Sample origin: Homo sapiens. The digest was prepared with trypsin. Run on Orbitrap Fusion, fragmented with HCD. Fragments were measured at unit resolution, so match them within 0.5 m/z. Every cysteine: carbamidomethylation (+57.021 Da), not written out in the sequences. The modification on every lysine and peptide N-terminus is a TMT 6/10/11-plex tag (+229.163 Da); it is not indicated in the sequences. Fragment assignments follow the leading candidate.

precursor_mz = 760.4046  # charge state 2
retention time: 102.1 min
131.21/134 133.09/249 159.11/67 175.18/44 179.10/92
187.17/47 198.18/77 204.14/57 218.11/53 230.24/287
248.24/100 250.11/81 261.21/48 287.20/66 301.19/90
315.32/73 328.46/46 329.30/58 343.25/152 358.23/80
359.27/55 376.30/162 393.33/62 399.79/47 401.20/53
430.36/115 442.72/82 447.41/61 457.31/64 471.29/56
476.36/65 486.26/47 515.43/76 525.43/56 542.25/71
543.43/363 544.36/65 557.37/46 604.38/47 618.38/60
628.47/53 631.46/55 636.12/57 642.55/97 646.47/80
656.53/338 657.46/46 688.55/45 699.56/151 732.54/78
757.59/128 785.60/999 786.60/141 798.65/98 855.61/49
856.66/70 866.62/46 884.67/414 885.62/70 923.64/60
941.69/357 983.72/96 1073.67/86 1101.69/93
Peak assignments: 133.09 (y1+ +N) | 204.14 (y2+ +A) | 261.21 (y3+ +G) | 343.25 (b1+ +L) | 430.36 (b2+ +S) | 543.43 (b3+ +L) | 656.53 (b4+ +L) | 785.60 (b5+ +E) | 884.67 (b6+ +V) | 941.69 (b7+ +G) | 1101.69 (b8+ +C) | 187.17 (y2-NH3+) | 401.20 (y5-H2O+) | 618.38 (y7-H2O+) | 525.43 (b3-H2O+) | 866.62 (b6-H2O+) | 923.64 (b7-H2O+) | 315.32 (a1+) | 515.43 (a3+) | 628.47 (a4+) | 757.59 (a5+) | 856.66 (a6+) | 544.36 (b3+ isotope) | 657.46 (b4+ isotope) | 786.60 (b5+ isotope) | 885.62 (b6+ isotope)
Top candidate: LSLLEVGCGTGAN (prob. 0.99)
Formula: C61[13C]4H111N16[15N]O22S
Mass error: +2.1 ppm
Share of listed intensity explained: 58%
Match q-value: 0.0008
Source protein: Thiol S-methyltransferase TMT1A (TMT1A, Q9H8H3)
Protein's organism: Homo sapiens